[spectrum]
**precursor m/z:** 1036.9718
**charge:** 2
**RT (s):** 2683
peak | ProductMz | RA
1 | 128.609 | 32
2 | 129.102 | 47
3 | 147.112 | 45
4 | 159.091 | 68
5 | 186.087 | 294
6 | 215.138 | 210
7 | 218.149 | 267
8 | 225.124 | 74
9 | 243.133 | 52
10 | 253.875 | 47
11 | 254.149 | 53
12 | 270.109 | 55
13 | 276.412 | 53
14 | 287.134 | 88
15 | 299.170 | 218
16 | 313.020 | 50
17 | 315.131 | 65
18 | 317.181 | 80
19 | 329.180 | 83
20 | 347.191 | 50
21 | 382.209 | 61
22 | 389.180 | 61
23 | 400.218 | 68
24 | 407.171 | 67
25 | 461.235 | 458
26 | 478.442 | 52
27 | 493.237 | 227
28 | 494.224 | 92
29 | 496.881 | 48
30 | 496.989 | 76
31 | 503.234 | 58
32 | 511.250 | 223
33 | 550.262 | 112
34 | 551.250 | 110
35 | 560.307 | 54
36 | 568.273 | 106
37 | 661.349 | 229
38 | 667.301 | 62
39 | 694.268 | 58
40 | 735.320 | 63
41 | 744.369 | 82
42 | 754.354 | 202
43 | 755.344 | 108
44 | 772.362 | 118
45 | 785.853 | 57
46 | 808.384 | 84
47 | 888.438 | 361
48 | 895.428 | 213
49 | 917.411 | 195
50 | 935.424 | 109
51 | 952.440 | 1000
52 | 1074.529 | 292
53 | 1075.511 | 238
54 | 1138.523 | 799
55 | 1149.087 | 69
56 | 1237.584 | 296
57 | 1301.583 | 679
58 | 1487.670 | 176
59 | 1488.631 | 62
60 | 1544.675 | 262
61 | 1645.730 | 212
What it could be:
  ELGQTGWYWGSM[Oxidation]TVNEAK [99%]
PTMs: oxidation on M12 | Formula: C92H133N23O30S | Mass error: -0.9 ppm | Bond coverage: 15 of 17 | Protein match: Suppressor of cytokine signaling 2 (SOCS2, O14508) | Species: Homo sapiens
Marked peaks: 147.112 = y_1, 218.149 = y_2, 347.191 = y_3, 461.235 = y_4, 560.307 = y_5, 661.349 = y_6, 808.384 = y_7, 895.428 = y_8, 952.440 = y_9, 1138.523 = y_10, 1301.583 = y_11, 1487.670 = y_12, 1544.675 = y_13, 1645.730 = y_14, 243.133 = b_2, 772.362 = b_7, 935.424 = b_8, 129.102 = y_1-H2O, 329.180 = y_3-H2O, 888.438 = y_9-CH4SO, 1237.584 = y_11-CH4SO, 735.320 = y_12-H2O^2, 225.124 = b_2-H2O, 511.250 = b_5-H2O, 568.273 = b_6-H2O, 754.354 = b_7-H2O, 755.344 = b_7-NH3, 917.411 = b_8-H2O, 215.138 = a_2, 744.369 = a_7, 186.087 = int. GQ, 287.134 = int. GQT, 299.170 = int. LGQ, 315.131 = int. NEA, 400.218 = int. LGQT, 407.171 = int. GWY, 159.091 = immonium W

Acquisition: Sample: Homo sapiens. Digestion of the proteins employed trypsin. Fragmented using HCD.